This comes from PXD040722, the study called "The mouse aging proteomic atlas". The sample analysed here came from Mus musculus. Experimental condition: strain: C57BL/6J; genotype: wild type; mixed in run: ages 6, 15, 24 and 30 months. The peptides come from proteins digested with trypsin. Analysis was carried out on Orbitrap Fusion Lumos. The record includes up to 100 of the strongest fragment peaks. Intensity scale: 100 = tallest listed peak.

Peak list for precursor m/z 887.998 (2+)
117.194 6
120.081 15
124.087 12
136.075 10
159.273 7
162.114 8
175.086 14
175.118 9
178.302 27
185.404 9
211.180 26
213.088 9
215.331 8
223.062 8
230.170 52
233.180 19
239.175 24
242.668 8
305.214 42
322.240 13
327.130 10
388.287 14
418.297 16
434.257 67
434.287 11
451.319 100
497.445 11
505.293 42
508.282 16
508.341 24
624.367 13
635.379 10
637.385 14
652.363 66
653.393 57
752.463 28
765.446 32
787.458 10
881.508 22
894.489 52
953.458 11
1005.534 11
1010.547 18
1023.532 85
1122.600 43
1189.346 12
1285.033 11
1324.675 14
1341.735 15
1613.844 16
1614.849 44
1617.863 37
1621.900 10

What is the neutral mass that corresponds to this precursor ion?
Applying (m/z − 1.00728) × 2 yields 1773.981 Da.

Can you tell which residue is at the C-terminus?
Lysine, written K.

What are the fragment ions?
y1 +K[TMTpro]: 451.319
y2 +W[Oxidation]: 653.393
y3 +V: 752.463
y4 +E: 881.508
y5 +E: 1010.547
y8 +AFL: 1341.735
b1 +[TMTpro]-E: 434.257
b2 +A: 505.293
b3 +F: 652.363
b4 +L: 765.446
b5 +E: 894.489
b6 +E: 1023.532
b7 +V: 1122.600
b8 +W[Oxidation]: 1324.675
a3: 624.367
Imm-F: 120.081
cleaved tag: 305.214

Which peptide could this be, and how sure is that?
- [TMTpro]-EAFLEEVW[Oxidation]K[TMTpro], probability 90%

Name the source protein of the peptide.
Valine--tRNA ligase (Vars1, Q9Z1Q9), residues 409 to 417.

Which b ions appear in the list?
b1, b2, b3, b4, b5, b6, b7 and b8.

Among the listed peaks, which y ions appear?
y1, y2, y3, y4, y5 and y8.